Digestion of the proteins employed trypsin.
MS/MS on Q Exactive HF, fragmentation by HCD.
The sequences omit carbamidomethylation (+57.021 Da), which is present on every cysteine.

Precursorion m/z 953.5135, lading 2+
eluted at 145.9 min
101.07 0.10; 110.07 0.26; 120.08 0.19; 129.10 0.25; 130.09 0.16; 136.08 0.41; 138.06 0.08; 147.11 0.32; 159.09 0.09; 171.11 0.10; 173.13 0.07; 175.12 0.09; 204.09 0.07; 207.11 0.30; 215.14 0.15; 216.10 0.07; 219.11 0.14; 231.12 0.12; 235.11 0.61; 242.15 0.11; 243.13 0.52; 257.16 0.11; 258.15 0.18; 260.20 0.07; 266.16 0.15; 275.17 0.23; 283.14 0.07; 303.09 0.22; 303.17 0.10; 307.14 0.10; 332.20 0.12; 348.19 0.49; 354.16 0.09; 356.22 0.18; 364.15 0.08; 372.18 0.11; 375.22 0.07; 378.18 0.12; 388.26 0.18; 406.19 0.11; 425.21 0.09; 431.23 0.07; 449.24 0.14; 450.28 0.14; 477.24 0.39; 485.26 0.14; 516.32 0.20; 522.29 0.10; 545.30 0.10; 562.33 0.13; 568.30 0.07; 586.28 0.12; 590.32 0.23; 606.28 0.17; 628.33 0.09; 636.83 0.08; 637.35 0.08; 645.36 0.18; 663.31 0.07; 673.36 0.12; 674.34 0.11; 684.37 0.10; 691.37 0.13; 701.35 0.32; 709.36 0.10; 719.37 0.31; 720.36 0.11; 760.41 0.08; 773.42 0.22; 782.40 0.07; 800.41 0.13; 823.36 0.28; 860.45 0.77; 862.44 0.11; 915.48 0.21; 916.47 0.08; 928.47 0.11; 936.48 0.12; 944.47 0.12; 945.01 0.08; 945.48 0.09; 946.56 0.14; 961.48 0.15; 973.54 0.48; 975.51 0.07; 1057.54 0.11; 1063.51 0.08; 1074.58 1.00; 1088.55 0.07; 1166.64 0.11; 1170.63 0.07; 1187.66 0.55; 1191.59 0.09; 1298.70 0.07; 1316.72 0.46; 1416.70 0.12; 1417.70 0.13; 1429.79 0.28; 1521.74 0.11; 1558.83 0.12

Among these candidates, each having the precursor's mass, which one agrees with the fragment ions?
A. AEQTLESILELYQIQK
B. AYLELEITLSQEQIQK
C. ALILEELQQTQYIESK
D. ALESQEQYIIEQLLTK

B, i.e. AYLELEITLSQEQIQK. The counts of b and y ions that match are 4 for A, 18 for B, 1 for C and 1 for D.

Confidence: confident
Peaks accounted for:
ion	m/z
y(9)	1074.58
y(7)	860.45
b(2)	235.11
y(10)	1187.66
LE internal	243.13
b(3)	348.19
y(8)	973.54
y(11)	1316.72
imm. Y	136.08
b(4)	477.24
b(6)-H2O	701.35
y(1)	147.11
b(6)	719.37
a(2)	207.11
y(12)	1429.79
y(1)-H2O	129.10
b(5)	590.32
y(2)	275.17
y(6)	773.42
b(8)-H2O	915.48
y(4)	516.32
y(2)-NH3	258.15
y(5)	645.36
LEL internal	356.22
y(3)	388.26
y(1)-NH3	130.09
IT internal	215.14
LELE internal	485.26
a(4)	449.24
a(5)	562.33
a(6)	691.37
y(13)	1558.83
y(2)-H2O	257.16
YLE internal	406.19
ELE internal	372.18
QI internal	242.15
imm. Q	101.07
ELE-H2O internal	354.16
y(5)-NH3	628.33
SQ internal	216.10
y(10)-NH3	1170.63
y(11)-H2O	1298.70